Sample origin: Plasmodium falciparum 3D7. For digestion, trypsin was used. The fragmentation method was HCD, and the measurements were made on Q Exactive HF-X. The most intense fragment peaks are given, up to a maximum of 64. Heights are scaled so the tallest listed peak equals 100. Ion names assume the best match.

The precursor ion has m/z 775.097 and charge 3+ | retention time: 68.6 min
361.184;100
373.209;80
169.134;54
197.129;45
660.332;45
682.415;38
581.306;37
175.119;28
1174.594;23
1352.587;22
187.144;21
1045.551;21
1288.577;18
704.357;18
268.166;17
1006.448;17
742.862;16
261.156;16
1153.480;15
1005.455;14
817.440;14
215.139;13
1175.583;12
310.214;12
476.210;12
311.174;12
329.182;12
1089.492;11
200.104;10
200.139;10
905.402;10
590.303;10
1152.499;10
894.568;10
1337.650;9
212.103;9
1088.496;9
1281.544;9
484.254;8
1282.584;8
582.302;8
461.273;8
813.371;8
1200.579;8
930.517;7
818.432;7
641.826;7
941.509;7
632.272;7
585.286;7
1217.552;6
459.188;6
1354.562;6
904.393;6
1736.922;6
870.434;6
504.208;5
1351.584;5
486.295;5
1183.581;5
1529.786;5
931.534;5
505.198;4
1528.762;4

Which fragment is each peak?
{"a2": 187.14, "b2-H2O": 197.13, "b2": 215.14, "internal VLP": 310.21, "b3-H2O": 311.17, "b3": 329.18, "y3": 373.21, "y4": 486.30, "b11++": 641.83, "y6": 682.42, "y8": 894.57, "y16++": 941.51, "b10": 1183.58}

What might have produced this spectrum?
ITNINNNRENVFVLPVIPEK, very strong, 99%
Probably mixed in: NPYEDLLNESINK, charge 2, m/z 774.88; its peaks: b2 212.10, y2 261.16, y4 461.27, b4 504.21, y6 704.36, y7 817.44, y9 1045.55, b9 1088.50, y10 1174.59, y11 1337.65